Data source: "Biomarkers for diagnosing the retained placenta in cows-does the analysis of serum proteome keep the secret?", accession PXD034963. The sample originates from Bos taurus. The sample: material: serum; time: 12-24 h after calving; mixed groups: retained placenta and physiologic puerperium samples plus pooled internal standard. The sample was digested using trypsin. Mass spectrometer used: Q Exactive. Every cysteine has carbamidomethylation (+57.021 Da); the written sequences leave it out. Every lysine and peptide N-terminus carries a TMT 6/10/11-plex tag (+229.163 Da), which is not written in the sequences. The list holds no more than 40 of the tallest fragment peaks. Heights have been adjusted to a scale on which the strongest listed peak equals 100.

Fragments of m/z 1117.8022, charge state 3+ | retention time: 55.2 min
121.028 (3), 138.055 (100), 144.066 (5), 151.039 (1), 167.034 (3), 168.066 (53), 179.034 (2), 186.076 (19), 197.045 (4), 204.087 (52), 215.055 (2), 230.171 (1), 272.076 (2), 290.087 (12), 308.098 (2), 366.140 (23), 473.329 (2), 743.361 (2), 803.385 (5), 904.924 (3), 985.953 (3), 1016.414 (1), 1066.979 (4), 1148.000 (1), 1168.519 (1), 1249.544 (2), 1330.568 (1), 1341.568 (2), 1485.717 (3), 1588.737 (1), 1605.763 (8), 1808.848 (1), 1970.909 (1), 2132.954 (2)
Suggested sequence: not identified